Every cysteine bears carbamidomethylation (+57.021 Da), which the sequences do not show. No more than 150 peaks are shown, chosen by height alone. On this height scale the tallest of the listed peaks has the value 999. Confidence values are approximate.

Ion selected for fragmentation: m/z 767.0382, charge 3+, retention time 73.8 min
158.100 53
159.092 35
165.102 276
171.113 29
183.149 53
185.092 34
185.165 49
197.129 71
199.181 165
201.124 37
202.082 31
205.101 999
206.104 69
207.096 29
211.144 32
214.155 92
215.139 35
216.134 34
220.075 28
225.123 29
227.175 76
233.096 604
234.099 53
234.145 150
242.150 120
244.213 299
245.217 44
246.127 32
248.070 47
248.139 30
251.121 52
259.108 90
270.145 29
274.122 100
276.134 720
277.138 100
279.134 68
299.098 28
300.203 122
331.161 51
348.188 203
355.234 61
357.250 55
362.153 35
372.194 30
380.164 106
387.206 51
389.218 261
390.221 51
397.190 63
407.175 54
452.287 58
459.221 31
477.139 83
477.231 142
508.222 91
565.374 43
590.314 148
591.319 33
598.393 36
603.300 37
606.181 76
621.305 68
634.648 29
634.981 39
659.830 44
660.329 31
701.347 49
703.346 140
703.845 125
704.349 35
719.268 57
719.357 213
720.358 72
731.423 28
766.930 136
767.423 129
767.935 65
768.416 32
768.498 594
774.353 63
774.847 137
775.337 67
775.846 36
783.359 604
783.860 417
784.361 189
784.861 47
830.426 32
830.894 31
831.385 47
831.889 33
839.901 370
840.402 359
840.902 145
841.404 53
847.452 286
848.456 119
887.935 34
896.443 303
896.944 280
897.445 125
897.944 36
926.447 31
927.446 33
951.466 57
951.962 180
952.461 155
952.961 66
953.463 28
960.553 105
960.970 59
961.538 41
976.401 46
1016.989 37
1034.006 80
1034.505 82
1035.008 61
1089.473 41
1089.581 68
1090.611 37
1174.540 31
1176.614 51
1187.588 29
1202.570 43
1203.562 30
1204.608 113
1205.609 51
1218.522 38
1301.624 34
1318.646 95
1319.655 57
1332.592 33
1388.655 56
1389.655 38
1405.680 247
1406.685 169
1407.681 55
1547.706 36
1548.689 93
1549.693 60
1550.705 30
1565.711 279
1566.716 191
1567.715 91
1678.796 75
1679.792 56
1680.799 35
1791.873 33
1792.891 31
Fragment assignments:
- a2, 205.101
- int. FQ, 276.134
- b2, 233.096
- y13++, 783.359
- y13++ isotope, 783.860
- y14++, 839.901
- y14++ isotope, 840.402
- y15++, 896.443
- y7, 847.452
- y15++ isotope, 896.944
- y13, 1565.711
- int. FQL, 389.218
- y12, 1405.680
- y6, 719.357
- y3, 348.188
- y13 isotope, 1566.716
- y13++ 2nd isotope, 784.361
- y16-NH3++, 951.962
- y12 isotope, 1406.685
- int. LI-CO, 199.181
- y16-NH3++ isotope, 952.461
- y2, 234.145
- y5, 590.314
- y14++ 2nd isotope, 840.902
- y4, 477.231
- y12++, 703.346
- y13-NH3++, 774.847
- y12++ isotope, 703.845
- y15++ 2nd isotope, 897.445
- int. QL, 242.150
- y7 isotope, 848.456
- y10, 1204.608
- b3, 380.164
- int. FQ isotope, 277.138
- int. IC, 274.122
- y11, 1318.646
- y13-NH3, 1548.689
- int. QL-CO, 214.155
- y13 2nd isotope, 1567.715
- b4, 508.222
- int. CSND, 477.139
- y17++ isotope, 1034.505
- y17++, 1034.006
- int. LI, 227.175
- y14, 1678.796
- y6 isotope, 720.358
- a2 isotope, 206.104
- y9, 1089.581
- b5, 621.305
- y16-NH3++ 2nd isotope, 952.961
- y13-H2O++, 774.353
- int. QLI, 355.234
- y17++ 2nd isotope, 1035.008
- y13-NH3 isotope, 1549.693
- y16-H2O++, 951.466
- y11 isotope, 1319.655
- y14 isotope, 1679.792
- y12-NH3, 1388.655
- y12 2nd isotope, 1407.681
- int. MFQ, 407.175
- b2 isotope, 234.099
- y14++ 3rd isotope, 841.404
- int. FQL isotope, 390.221
- y3-NH3, 331.161
- int. LIC, 387.206
- y10 isotope, 1205.609
- y6-H2O, 701.347
- y13++ 3rd isotope, 784.861
- int. CS, 248.070
- y14-NH3++, 831.385
- y11++, 659.830
- y12-NH3 isotope, 1389.655
- b5-H2O, 603.300
- y15++ 3rd isotope, 897.944
- y13-H2O, 1547.706
- b3-H2O, 362.153
- y14 2nd isotope, 1680.799
- y12++ 2nd isotope, 704.349
- y2-H2O, 216.134
- y15-NH3++, 887.935
- y11-NH3, 1301.624
- y5 isotope, 591.319
- y14-NH3++ isotope, 831.889
- y15, 1791.873
- y7-NH3, 830.426
- int. IC-CO, 246.127
- y11++ isotope, 660.329
- y4-H2O, 459.221
- int. SN, 202.082
- y15 isotope, 1792.891
- y14-H2O++, 830.894
- int. FQ-CO, 248.139
- y13-NH3 2nd isotope, 1550.705
- y10-NH3, 1187.588
- y16-NH3++ 3rd isotope, 953.463
- int. CS-CO, 220.075
Best hit: TMFQLICSNDEIKELENSK, near certain, 99%
Theoretical neutral mass: 2298.0872 Da
Share of listed intensity explained: 76%
Cleavages seen: 15 of 18
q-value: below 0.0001
Protein: Glycosyltransferase, putative (EHI_085980, C4M353)
Residues: 572-590
Precursor neutral mass: 2298.093 Da
Stretches of unproven order: T1-M2, E11-I12, S18-K19

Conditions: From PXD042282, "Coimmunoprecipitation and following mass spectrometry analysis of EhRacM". The sample material stems from Entamoeba histolytica HM-1:IMSS. Experimental condition: strain: HM-1:IMSS; material: trophozoites; genotype: empty vector (pEhEx-HA mock); treatment: DSP crosslinking; medium: BIS medium; extract: anti-HA co-immunoprecipitation eluate. The sample was digested using trypsin. Acquisition was done on Orbitrap Fusion Lumos.